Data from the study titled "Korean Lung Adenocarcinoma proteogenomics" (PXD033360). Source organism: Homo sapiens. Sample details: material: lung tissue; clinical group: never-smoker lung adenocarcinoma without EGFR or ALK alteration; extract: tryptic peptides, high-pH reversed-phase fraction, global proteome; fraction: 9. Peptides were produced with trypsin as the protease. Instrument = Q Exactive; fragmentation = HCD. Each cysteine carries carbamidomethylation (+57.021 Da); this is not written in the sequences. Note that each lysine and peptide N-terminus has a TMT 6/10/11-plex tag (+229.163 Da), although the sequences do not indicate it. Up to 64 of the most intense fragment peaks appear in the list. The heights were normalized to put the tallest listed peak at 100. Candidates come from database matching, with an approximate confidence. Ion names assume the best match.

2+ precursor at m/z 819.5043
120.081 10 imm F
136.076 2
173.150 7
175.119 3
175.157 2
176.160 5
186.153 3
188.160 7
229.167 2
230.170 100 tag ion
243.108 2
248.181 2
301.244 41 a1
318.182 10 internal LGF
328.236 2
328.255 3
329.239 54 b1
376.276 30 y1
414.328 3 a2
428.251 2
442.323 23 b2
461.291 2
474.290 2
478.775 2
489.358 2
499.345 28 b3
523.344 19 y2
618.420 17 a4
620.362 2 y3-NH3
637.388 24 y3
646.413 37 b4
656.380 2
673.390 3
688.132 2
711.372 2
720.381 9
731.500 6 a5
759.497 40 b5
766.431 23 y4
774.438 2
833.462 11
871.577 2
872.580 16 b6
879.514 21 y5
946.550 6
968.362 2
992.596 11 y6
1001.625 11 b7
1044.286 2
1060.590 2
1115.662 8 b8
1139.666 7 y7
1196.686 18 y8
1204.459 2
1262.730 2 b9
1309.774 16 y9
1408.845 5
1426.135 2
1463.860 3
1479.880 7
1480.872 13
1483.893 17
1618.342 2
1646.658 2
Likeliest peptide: VLGFLIENFK, secure
Modifications: only the fixed ones
Elemental formula: C74[13C]8H130N14[15N]2O18
Matched intensity: 80%
Backbone bonds with an ion: 9 of 9
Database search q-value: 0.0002
Protein match: Vam6/Vps39-like protein (VPS39, Q96JC1)
Position in protein: 588-597